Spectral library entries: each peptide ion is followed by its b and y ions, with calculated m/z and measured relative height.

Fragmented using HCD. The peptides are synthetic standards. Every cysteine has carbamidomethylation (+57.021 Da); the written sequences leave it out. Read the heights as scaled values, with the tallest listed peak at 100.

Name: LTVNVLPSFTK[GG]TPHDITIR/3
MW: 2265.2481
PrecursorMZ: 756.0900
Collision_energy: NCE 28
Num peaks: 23
175.12 3 y1
215.14 7 b2
389.25 3 y3
428.25 8 b4
502.33 4 y4
527.32 11 b5
597.83 1 y9^2+
617.36 2 y5
640.40 3 b6
648.36 2 y10^2+
721.89 5 y11^2+
754.42 2 y6
765.41 5 y12^2+
813.93 100 y13^2+
851.47 17 y7
870.48 36 y14^2+
920.01 5 y15^2+
952.52 9 y8
977.03 7 y16^2+
1026.57 4 y17^2+
1194.66 2 y9
1295.71 3 y10
1626.86 3 y13

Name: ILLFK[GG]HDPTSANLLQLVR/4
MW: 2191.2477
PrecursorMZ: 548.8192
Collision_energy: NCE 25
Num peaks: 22
175.12 4 y1
227.18 12 b2
258.17 4 y4^2+
274.19 5 y2
314.71 6 y5^2+
340.26 4 b3
387.27 24 y3
484.59 4 b12^3+
515.33 100 y4
522.29 3 b13^3+
590.33 1 b9^2+
606.36 1 y11^2+
628.41 24 y5
656.03 3 y16^3+
669.36 8 b11^2+
693.73 2 y17^3+
726.39 67 b12^2+
741.50 2 y6
782.93 63 b13^2+
839.47 7 b14^2+
903.50 2 b15^2+
981.55 2 b7

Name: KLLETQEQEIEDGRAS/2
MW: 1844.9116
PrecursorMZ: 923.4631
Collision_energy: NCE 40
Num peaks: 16
106.05 2 y1
177.09 3 y2
242.19 9 b2
333.19 3 y3
355.27 10 b3
390.21 100 y4
484.31 4 b4
505.24 21 y5
634.28 14 y6
747.36 22 y7
876.41 12 y8
1004.46 15 y9
1133.51 13 y10
1261.57 5 y11
1362.61 9 y12
1491.66 2 y13

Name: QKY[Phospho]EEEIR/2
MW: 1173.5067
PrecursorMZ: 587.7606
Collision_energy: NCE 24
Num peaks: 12
175.12 25 y1
257.16 2 b2
288.20 100 y2
417.25 18 y3
500.19 1 b3
523.73 23 y7^2+
546.29 16 y4
629.23 2 b4
675.33 13 y5
887.32 10 b6
918.36 54 y6
1000.40 2 b7

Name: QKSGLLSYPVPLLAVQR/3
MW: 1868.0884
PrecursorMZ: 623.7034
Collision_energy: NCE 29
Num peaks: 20
175.12 3 y1
398.76 43 y7^2+
402.25 3 y3
439.24 4 b8^2+
473.28 11 y4
487.77 5 b9^2+
496.82 2 y9^2+
514.30 2 b5
537.30 2 b10^2+
578.35 2 y10^2+
585.83 2 b11^2+
586.37 18 y5
627.38 1 b6
699.45 4 y6
714.41 5 b7
796.50 100 y7
877.48 16 b8
895.57 5 y8
992.63 19 y9
1073.60 9 b10

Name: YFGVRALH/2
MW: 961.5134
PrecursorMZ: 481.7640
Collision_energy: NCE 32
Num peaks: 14
156.08 50 y1
269.16 2 y2
311.14 6 b2
326.70 4 y6^2+
340.20 2 y3
368.16 3 b3
400.23 21 y7^2+
496.30 6 y4
595.37 4 y5
623.33 5 b5
652.39 100 y6
694.37 8 b6
799.46 53 y7
807.45 19 b7

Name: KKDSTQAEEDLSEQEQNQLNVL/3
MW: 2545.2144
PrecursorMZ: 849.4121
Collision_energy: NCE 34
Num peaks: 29
129.10 74 b2^2+
132.10 52 y1
231.17 100 y2
257.20 22 b2
345.21 10 y3
372.22 14 b3
380.20 10 b7^2+
444.72 25 b8^2+
459.26 9 b4
509.25 16 b9^2+
560.30 23 b5
566.76 87 b10^2+
623.30 43 b11^2+
666.82 36 b12^2+
688.36 48 b6
731.34 41 b13^2+
759.40 43 b7
795.37 55 b14^2+
859.89 39 b15^2+
888.44 42 b8
923.92 55 b16^2+
980.94 43 b17^2+
1017.48 19 b9
1044.97 46 b18^2+
1101.51 19 b19^2+
1132.51 48 b10
1158.53 12 b20^2+
1245.60 29 b11
1332.63 10 b12

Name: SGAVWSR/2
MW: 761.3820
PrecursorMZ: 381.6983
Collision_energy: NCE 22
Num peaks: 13
145.06 28 b2
175.12 4 y1
216.10 45 b3
262.15 12 y2
274.15 11 y4^2+
309.67 5 y5^2+
315.17 11 b4
338.18 2 y6^2+
448.23 100 y3
501.25 2 b5
547.30 55 y4
618.34 29 y5
675.36 15 y6

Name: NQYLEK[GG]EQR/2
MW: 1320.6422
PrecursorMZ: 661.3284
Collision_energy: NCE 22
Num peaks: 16
175.12 14 y1
243.11 100 b2
303.18 19 y2
406.17 56 b3
432.22 21 y3
519.26 22 b4
540.28 16 y7^2+
604.31 42 y8^2+
648.30 14 b5
674.36 31 y4
803.40 48 y5
890.44 8 b6
916.48 50 y6
1019.48 8 b7
1079.55 81 y7
1147.54 6 b8

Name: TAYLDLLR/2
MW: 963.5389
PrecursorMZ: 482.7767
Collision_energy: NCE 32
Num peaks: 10
173.09 58 b2
175.12 18 y1
288.20 6 y2
336.16 13 b3
396.73 3 y6^2+
401.29 39 y3
516.31 70 y4
629.40 67 y5
792.46 100 y6
863.50 12 y7